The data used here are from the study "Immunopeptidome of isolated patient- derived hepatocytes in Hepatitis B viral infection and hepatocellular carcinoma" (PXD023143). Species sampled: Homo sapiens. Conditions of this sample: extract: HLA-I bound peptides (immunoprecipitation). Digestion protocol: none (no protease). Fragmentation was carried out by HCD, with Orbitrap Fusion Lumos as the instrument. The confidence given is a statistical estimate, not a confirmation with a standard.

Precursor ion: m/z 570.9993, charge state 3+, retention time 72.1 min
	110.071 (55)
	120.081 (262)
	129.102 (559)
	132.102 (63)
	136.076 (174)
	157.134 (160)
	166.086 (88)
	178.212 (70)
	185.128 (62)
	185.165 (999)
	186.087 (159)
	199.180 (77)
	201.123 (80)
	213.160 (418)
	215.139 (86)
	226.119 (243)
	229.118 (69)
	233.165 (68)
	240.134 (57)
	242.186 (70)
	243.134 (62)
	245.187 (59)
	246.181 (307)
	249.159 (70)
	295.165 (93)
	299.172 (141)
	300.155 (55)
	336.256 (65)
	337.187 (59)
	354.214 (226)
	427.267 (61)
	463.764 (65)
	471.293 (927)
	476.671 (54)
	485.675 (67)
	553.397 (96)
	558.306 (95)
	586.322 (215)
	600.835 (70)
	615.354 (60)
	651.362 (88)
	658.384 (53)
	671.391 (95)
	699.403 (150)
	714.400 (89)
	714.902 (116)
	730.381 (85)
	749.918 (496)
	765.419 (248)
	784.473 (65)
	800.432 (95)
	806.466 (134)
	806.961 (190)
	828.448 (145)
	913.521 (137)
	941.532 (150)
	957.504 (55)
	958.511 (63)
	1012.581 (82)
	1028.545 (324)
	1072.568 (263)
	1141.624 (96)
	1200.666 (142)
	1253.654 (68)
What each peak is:
246.18,y2 +KV
471.29,y4 +PQ
586.32,y5 +D
699.40,y6 +I
828.45,y7 +E
941.53,y8 +L
1072.57,y9 +M
1200.67,y10 +K
600.84,y10++
714.40,y12++ +NI
749.92,y13++ +A
806.47,y14++ +L
213.16,b2 +VL
1012.58,b9
185.17,a2
157.13,int(LA-CO)
185.13,int(LA)
186.09,int(AN)
201.12,int(ID-CO)
215.14,int(LE-CO)
226.12,int(PQ)
229.12,int(ID)
242.19,int(IK)
243.13,int(LE)
299.17,int(LAN)
354.21,int(PQK)
427.27,int(ANIK)
714.90,y12++ M+1
806.96,y14++ M+1
Proposed sequence: VLANIKMLEIDPQKV
Confidence in the match: confident
Molecular formula: C77H135N19O22S
Theoretical neutral mass: 1709.9750 Da
Precursor error: +0.6 ppm
Intensity explained: 63%
Bond coverage: 11 of 14
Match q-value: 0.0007
Precursor neutral mass: 1709.976 Da